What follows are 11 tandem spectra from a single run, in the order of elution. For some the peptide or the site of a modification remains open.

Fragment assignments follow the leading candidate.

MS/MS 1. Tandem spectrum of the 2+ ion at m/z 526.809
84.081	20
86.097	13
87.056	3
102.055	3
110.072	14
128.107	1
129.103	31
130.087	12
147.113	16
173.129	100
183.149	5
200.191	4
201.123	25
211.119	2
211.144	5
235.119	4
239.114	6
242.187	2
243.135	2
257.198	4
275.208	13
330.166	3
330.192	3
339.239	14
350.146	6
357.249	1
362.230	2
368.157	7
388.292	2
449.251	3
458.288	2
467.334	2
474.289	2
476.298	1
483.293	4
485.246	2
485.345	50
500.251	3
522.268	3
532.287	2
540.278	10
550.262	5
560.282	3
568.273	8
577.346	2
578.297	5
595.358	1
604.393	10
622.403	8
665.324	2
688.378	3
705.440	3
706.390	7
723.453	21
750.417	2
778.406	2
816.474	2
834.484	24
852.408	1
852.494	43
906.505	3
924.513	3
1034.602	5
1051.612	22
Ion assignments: 147.113 (y1+); 275.208 (y2+); 388.292 (y3+); 485.345 (y4+); 622.403 (y5+); 723.453 (y6+); 362.230 (y6++); 852.494 (y7+); 483.293 (y8++); 201.123 (b2+); 330.166 (b3+); 568.273 (b5+); 665.324 (b6+); 778.406 (b7+); 906.505 (b8+); 129.103 (y1-H2O+); 130.087 (y1-NH3+); 257.198 (y2-H2O+); 467.334 (y4-H2O+); 705.440 (y6-H2O+); 834.484 (y7-H2O+); 474.289 (y8-H2O++); 550.262 (b5-H2O+); 173.129 (a2+); 540.278 (a5+); 750.417 (a7+); 183.149 (internal PI-CO); 211.119 (internal TH-CO); 211.144 (internal PI); 235.119 (internal HP); 239.114 (internal TH); 242.187 (internal IK); 243.135 (internal LE); 339.239 (internal PIK); 350.146 (internal ETH-H2O); 368.157 (internal ETH); 449.251 (internal THPI); 476.298 (internal HPIK); 84.081 (immonium K-NH3); 86.097 (immonium L/I); 102.055 (immonium E); 110.072 (immonium H)
Best hit: SLETHPIKK
Est. probability: 99%

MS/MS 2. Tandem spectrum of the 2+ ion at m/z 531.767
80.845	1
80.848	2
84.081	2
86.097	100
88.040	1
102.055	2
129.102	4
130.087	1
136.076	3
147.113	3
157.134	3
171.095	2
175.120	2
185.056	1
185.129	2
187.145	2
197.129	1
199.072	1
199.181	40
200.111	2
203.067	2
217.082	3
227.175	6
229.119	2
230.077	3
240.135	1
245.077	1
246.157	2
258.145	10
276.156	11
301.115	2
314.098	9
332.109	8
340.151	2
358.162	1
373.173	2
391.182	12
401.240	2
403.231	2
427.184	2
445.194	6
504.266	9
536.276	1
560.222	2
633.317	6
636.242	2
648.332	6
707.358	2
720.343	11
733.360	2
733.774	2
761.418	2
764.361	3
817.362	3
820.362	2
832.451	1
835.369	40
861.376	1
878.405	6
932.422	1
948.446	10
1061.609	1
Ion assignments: 175.120 (y1+); 403.231 (y3+); 633.317 (y5+); 764.361 (y6+); 878.405 (y7+); 185.129 (b2+); 861.376 (y7-NH3+); 932.422 (y8-NH3+); 157.134 (a2+); 340.151 (internal EVE-H2O); 358.162 (internal EVE); 86.097 (immonium L/I); 102.055 (immonium E)
Best hit: IANMTEVER
Est. probability: 98%
Another precursor seems to contribute: IIDSEIDEK/2 at m/z 531.27, with 147.113 (y1+); 227.175 (b2+); 276.156 (y2+); 391.182 (y3+); 504.266 (y4+); 720.343 (y6+); 835.369 (y7+)

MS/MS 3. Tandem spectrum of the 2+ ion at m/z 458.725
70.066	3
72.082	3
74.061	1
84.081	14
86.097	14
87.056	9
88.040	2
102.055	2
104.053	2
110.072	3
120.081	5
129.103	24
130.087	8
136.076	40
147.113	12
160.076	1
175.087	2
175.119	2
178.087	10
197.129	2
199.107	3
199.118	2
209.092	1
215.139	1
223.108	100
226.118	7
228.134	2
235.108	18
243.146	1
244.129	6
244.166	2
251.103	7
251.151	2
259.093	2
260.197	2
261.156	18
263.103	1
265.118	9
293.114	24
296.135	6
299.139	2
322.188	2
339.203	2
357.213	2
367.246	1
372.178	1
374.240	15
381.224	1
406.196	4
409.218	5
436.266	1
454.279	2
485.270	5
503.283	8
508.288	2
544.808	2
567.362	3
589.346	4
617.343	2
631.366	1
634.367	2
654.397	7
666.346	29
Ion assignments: 147.113 (y1+); 261.156 (y2+); 374.240 (y3+); 503.283 (y4+); 666.346 (y5+); 251.103 (b2+); 129.103 (y1-H2O+); 130.087 (y1-NH3+); 243.146 (y2-H2O+); 244.129 (y2-NH3+); 357.213 (y3-NH3+); 485.270 (y4-H2O+); 223.108 (a2+); 228.134 (internal LN); 265.118 (internal YE-CO); 293.114 (internal YE); 406.196 (internal YEL); 84.081 (immonium K-NH3); 86.097 (immonium L/I); 87.056 (immonium N); 102.055 (immonium E); 136.076 (immonium Y)
Best hit: SYYELNK
Est. probability: 50%
Lower-ranked matches: SYYEINK (50%)
The I/L forms fit the peaks equally well.
Another precursor seems to contribute: RPLSYKEELLK/3 at m/z 459.27, with 260.197 (y2+); 367.246 (b3+); 454.279 (b4+); 617.343 (b5+); 631.366 (y5+)

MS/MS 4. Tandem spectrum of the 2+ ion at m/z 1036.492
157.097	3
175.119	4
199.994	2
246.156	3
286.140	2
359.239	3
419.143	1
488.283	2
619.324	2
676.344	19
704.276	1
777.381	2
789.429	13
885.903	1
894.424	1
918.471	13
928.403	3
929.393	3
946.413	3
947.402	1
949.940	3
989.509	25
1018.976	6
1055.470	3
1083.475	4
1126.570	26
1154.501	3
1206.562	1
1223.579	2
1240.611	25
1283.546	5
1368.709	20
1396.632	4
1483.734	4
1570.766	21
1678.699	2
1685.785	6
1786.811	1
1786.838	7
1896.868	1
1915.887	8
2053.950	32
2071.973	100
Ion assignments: 175.119 (y1+); 246.156 (y2+); 359.239 (y3+); 488.283 (y4+); 619.324 (y5+); 676.344 (y6+); 789.429 (y7+); 918.471 (y8+); 989.509 (y9+); 1126.570 (y10+); 1240.611 (y11+); 1368.709 (y12+); 1483.734 (y13+); 1570.766 (y14+); 1685.785 (y15+); 1786.838 (y16+); 1915.887 (y17+); 157.097 (b2+); 286.140 (b3+); 704.276 (b7+); 946.413 (b9+); 1083.475 (b10+); 1154.501 (b11+); 1283.546 (b12+); 1396.632 (b13+); 1223.579 (y11-NH3+); 777.381 (y14-NH3++); 949.940 (y17-NH3++); 928.403 (b9-H2O+); 929.393 (b9-NH3+); 1055.470 (a10+); 2071.973 (precursor+); 419.143 (internal TDSD)
Best hit: GVETDSDKNHAEIGMEIAR
Est. probability: 99%

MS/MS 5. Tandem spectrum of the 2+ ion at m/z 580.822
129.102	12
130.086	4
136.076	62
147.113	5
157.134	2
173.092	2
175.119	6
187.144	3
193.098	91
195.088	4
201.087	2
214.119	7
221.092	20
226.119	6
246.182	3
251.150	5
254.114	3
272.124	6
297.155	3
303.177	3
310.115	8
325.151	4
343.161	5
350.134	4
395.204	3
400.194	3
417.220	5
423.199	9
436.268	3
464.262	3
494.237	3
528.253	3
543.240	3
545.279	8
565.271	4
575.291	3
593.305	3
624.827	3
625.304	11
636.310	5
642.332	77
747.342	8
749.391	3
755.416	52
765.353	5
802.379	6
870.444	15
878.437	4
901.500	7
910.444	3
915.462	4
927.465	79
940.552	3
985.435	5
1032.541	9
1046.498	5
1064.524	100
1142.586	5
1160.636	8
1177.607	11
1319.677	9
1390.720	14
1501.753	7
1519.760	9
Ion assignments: 147.113 (y1+); 246.182 (y2+); 901.500 (y8+); 1032.541 (y9+); 802.379 (b7+); 915.462 (b8+); 129.102 (y1-H2O+); 130.086 (y1-NH3+); 1160.636 (precursor+)
Best hit: KMDEVQALVK
Est. probability: 90%
Another precursor seems to contribute: GYEAAALHGDIPQNQR/3 at m/z 580.62, with 175.119 (y1+); 221.092 (b2+); 303.177 (y2+); 350.134 (b3+); 417.220 (y3+); 545.279 (y4+); 642.332 (y5+); 755.416 (y6+); 870.444 (y7+); 927.465 (y8+); 985.435 (b10+); 1064.524 (y9+); 1177.607 (y10+); 1319.677 (y12+); 1390.720 (y13+); 1519.760 (y14+)

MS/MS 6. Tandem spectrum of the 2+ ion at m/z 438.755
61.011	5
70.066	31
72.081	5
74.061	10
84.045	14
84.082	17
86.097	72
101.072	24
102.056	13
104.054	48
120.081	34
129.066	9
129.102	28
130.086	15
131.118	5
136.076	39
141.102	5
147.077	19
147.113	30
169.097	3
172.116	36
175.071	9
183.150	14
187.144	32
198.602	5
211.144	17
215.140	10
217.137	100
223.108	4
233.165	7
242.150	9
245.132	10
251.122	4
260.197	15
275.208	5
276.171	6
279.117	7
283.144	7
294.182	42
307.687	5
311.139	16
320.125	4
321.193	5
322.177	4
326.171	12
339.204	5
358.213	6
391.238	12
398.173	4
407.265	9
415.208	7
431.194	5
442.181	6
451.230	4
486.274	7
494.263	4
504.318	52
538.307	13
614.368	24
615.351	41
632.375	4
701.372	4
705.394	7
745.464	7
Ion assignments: 147.113 (y1+); 294.182 (y2+); 407.265 (y3+); 504.318 (y4+); 632.375 (y5+); 745.464 (y6+); 245.132 (b2+); 129.102 (y1-H2O+); 130.086 (y1-NH3+); 276.171 (y2-H2O+); 615.351 (y5-NH3+); 217.137 (a2+); 183.150 (internal PL-CO); 211.144 (internal PL); 242.150 (internal IQ); 339.204 (internal IQP); 358.213 (internal PLF); 486.274 (internal QPLF); 70.066 (immonium P); 84.045 (immonium Q-NH3); 84.082 (immonium K-NH3); 86.097 (immonium L/I); 101.072 (immonium Q); 104.054 (immonium M); 120.081 (immonium F)
Best hit: MIQPLFK
Est. probability: 99%

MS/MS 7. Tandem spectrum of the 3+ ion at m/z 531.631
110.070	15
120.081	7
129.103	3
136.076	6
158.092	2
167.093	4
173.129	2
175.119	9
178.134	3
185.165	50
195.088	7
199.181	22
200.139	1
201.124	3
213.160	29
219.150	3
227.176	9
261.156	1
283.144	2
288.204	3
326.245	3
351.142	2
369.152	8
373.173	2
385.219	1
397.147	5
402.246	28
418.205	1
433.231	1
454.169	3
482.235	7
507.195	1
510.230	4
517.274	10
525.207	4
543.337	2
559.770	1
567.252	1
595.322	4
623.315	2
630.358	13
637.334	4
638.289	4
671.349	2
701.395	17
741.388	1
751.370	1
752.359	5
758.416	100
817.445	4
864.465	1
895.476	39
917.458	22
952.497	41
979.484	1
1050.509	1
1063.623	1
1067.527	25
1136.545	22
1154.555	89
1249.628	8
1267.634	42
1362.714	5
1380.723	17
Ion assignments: 175.119 (y1+); 288.204 (y2+); 402.246 (y3+); 517.274 (y4+); 630.358 (y5+); 701.395 (y6+); 758.416 (y7+); 895.476 (y8+); 952.497 (y9+); 1067.527 (y10+); 1154.555 (y11+); 1267.634 (y12+); 1380.723 (y13+); 213.160 (b2+); 326.245 (b3+); 158.092 (y1-NH3+); 385.219 (y3-NH3+); 741.388 (y7-NH3+); 1136.545 (y11-H2O+); 1249.628 (y12-H2O+); 1362.714 (y13-H2O+); 185.165 (a2+); 167.093 (internal GH-CO); 173.129 (internal IS-CO); 195.088 (internal GH); 199.181 (internal LI-CO); 201.124 (internal IS); 227.176 (internal LI); 373.173 (internal ISDG); 397.147 (internal SDGH); 110.070 (immonium H)
Best hit: VLIISDGHGAIDNLR
Est. probability: 99%

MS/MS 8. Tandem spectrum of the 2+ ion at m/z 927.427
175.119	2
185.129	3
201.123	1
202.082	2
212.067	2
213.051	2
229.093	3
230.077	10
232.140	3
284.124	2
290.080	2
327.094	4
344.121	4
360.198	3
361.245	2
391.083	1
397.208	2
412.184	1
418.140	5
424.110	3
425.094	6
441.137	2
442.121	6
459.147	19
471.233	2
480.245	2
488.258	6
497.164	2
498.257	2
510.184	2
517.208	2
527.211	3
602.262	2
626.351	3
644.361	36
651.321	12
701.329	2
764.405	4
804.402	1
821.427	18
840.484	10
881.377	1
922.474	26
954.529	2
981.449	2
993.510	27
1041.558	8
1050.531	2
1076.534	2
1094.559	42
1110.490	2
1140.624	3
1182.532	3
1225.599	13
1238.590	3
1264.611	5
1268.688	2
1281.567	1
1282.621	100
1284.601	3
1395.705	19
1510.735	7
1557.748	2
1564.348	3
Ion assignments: 175.119 (y1+); 232.140 (y2+); 360.198 (y3+); 488.258 (y4+); 651.321 (y5+); 764.405 (y6+); 821.427 (y7+); 922.474 (y8+); 993.510 (y9+); 1094.559 (y10+); 1225.599 (y11+); 1282.621 (y12+); 1395.705 (y13+); 1510.735 (y14+); 230.077 (b2+); 344.121 (b3+); 459.147 (b4+); 471.233 (y4-NH3+); 804.402 (y7-NH3+); 1264.611 (y12-H2O+); 212.067 (b2-H2O+); 213.051 (b2-NH3+); 327.094 (b3-NH3+); 441.137 (b4-H2O+); 442.121 (b4-NH3+); 202.082 (a2+); 229.093 (internal NN)
Best hit: DNNDIGMTATGLYQQGR
Est. probability: 99%
Another precursor seems to contribute: IAIC(+57.02)EQVSNPVPGELTK/2 at m/z 927.99, with 185.129 (b2+); 361.245 (y3+); 644.361 (y6+); 840.484 (y8+); 954.529 (y9+); 1041.558 (y10+); 1140.624 (y11+); 1268.688 (y12+); 1557.748 (y14+)

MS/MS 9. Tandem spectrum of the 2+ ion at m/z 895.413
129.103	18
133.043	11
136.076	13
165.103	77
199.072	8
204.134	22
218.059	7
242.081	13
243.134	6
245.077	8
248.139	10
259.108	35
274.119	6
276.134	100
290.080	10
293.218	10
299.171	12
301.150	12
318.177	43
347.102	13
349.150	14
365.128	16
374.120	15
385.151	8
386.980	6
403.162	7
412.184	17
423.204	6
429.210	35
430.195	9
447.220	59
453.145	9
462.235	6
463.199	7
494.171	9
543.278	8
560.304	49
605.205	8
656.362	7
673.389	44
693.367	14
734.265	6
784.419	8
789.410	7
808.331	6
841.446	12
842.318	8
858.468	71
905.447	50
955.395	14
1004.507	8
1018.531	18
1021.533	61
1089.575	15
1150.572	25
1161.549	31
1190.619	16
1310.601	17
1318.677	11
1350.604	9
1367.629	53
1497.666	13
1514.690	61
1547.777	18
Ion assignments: 204.134 (y2+); 318.177 (y3+); 447.220 (y4+); 560.304 (y5+); 673.389 (y6+); 858.468 (y8+); 1021.533 (y9+); 1150.572 (y10+); 1310.601 (y11+); 1367.629 (y12+); 1514.690 (y13+); 276.134 (b2+); 423.204 (b3+); 129.103 (y1-H2O+); 301.150 (y3-NH3+); 429.210 (y4-H2O+); 430.195 (y4-NH3+); 543.278 (y5-NH3+); 656.362 (y6-NH3+); 784.419 (y7-NH3+); 841.446 (y8-NH3+); 1004.507 (y9-NH3+); 1350.604 (y12-NH3+); 1497.666 (y13-NH3+); 259.108 (b2-NH3+); 463.199 (b4-NH3+); 248.139 (a2+); 218.059 (internal GC(+57.02)); 243.134 (internal IE); 290.080 (internal C(+57.02)E); 299.171 (internal GQL); 347.102 (internal GC(+57.02)E); 349.150 (internal YGQ); 365.128 (internal FGC(+57.02)); 453.145 (internal C(+57.02)EY); 462.235 (internal YGQL); 494.171 (internal FGC(+57.02)E); 133.043 (immonium C(cam)); 136.076 (immonium Y)
Best hit: FQFGC(+57.02)EYGQLIENGK
Est. probability: 99%
Another precursor seems to contribute: DEEVQTALPDAFAGATR/2 at m/z 895.93, with 245.077 (b2+); 374.120 (b3+); 693.367 (y7+); 905.447 (y9+); 1018.531 (y10+); 1089.575 (y11+); 1190.619 (y12+); 1318.677 (y13+)

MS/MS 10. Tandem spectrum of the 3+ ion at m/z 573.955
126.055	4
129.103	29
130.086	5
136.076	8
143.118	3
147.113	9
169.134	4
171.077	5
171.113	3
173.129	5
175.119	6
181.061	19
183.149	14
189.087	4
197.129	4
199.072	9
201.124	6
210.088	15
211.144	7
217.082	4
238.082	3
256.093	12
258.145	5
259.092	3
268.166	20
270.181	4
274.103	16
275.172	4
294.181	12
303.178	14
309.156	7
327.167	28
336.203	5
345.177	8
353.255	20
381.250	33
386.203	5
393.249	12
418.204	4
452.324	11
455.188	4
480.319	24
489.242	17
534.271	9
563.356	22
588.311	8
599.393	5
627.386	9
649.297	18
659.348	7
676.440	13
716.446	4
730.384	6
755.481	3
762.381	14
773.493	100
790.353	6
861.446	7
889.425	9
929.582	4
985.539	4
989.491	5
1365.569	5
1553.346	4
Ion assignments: 147.113 (y1+); 275.172 (y2+); 534.271 (y4+); 649.297 (y5+); 762.381 (y6+); 861.446 (y7+); 129.103 (y1-H2O+); 130.086 (y1-NH3+); 258.145 (y2-NH3+); 386.203 (y3-NH3+)
Best hit: ASISLEEEVLDMQQK
Est. probability: 90%
Another precursor seems to contribute: ESGVPLGLVFK/2 at m/z 573.33, with 217.082 (b2+); 274.103 (b3+); 294.181 (y2+); 393.249 (y3+); 563.356 (y5+); 676.440 (y6+); 773.493 (y7+); 929.582 (y9+)

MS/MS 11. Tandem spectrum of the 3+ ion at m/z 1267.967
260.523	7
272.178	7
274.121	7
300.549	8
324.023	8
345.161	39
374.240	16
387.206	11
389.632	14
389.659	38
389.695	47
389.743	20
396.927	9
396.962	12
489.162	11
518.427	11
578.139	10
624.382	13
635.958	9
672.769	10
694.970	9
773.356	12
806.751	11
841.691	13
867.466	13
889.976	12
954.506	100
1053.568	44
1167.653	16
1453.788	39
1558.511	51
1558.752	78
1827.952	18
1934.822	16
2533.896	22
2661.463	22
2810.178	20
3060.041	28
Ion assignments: 374.240 (y4+); 624.382 (y6+); 867.466 (y9+); 954.506 (y10+); 1053.568 (y11+); 1453.788 (y14+); 1827.952 (y18+); 345.161 (b3+); 387.206 (internal SLW)
Best hit: LAC(+57.02)LENGEAC(+57.02)VATSSGIGAISSSLWTLVSAGDHIVAGK
Est. probability: 60%

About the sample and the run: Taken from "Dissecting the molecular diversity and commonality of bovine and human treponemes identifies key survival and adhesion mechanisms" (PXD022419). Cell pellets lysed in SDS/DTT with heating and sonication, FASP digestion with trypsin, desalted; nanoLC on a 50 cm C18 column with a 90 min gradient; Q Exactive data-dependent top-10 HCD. Sample conditions: organism: Treponema phagedenis; material: cell pellet. For digestion, trypsin was used. The spectra were recorded on Q Exactive.